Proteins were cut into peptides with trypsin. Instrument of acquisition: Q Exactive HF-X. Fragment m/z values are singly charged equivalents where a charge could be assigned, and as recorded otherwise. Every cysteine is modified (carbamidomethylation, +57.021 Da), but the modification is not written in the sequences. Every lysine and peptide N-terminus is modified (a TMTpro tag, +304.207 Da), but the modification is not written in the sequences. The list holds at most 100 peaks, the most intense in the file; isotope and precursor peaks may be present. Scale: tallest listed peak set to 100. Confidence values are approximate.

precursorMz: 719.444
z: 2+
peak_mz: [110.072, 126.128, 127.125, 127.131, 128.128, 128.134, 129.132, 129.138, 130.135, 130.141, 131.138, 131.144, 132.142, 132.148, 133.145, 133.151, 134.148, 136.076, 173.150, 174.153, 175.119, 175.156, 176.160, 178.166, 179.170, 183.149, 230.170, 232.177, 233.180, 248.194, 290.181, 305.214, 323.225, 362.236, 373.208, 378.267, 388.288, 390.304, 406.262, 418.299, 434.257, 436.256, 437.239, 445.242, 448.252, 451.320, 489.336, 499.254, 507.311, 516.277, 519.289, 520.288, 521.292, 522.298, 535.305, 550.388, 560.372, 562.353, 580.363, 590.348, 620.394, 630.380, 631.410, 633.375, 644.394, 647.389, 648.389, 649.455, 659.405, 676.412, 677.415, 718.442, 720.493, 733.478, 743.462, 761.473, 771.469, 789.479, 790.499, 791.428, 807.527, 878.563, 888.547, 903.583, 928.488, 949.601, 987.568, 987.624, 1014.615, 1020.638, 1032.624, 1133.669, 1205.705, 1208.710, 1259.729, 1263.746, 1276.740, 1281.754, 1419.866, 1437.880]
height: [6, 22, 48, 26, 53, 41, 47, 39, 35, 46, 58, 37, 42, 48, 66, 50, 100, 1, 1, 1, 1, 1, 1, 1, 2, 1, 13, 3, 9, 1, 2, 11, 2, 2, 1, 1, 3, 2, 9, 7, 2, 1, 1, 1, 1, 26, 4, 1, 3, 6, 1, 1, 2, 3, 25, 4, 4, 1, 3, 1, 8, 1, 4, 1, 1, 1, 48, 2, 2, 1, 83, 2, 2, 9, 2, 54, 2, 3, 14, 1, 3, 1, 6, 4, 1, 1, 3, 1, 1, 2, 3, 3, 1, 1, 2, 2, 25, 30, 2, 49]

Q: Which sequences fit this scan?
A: {"TELLPEK": "99%"}

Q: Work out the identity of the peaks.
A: 451.32 is y1, 580.36 is y2, 677.42 is y3, 790.50 is y4, 903.58 is y5, 1032.62 is y6, 406.26 is b1, 535.31 is b2, 648.39 is b3, 761.47 is b4, 987.57 is b6, 562.35 is y2-H2O, 659.41 is y3-H2O, 1014.62 is y6-H2O, 630.38 is b3-H2O, 743.46 is b4-H2O, 378.27 is a1, 507.31 is a2, 620.39 is a3, 733.48 is a4, 1437.88 is precursor, 305.21 is cleaved tag, 126.13 is tag reporter, 127.13 is tag reporter, 127.13 is tag reporter, 128.13 is tag reporter, 128.13 is tag reporter, 129.13 is tag reporter, 129.14 is tag reporter, 130.14 is tag reporter, 130.14 is tag reporter, 131.14 is tag reporter, 131.14 is tag reporter, 132.14 is tag reporter, 132.15 is tag reporter, 133.15 is tag reporter, 133.15 is tag reporter, 134.15 is tag reporter